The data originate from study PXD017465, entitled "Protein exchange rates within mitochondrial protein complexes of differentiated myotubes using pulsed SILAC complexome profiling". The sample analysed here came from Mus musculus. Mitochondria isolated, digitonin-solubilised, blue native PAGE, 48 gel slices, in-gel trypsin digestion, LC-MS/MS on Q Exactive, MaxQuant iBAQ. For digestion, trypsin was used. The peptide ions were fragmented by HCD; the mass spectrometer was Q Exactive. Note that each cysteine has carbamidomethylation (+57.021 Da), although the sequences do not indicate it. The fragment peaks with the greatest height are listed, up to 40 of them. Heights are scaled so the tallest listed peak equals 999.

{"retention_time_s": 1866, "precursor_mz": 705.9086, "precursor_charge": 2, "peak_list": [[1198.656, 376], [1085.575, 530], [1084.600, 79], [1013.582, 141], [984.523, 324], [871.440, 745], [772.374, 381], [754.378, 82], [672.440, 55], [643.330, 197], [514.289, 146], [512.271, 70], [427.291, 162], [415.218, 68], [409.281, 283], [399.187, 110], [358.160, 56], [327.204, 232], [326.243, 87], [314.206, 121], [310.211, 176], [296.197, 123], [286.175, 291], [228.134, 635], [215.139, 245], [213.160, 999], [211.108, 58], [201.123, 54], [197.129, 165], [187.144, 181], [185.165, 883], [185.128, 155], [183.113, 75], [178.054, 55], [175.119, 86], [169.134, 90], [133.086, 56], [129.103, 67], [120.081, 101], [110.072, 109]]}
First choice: IVITIVEEVETR(+10), probability 0.99
Precursor error: +1.5 ppm | Bond coverage: 10 of 11 | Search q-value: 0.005 | Source protein: Plectin (Plec, Q9QXS1) | Residues: 3431-3442
Fragment assignments:
185.128 → y(1)
286.175 → y(2)
415.218 → y(3)
514.289 → y(4)
643.330 → y(5)
772.374 → y(6)
871.440 → y(7)
984.523 → y(8)
1085.575 → y(9)
1198.656 → y(10)
213.160 → b(2)
326.243 → b(3)
427.291 → b(4)
409.281 → b(4)-H2O
185.165 → a(2)
187.144 → internal IT-CO
197.129 → internal IT-H2O
215.139 → internal IT
296.197 → internal VIT-H2O
314.206 → internal VIT
358.160 → internal VEE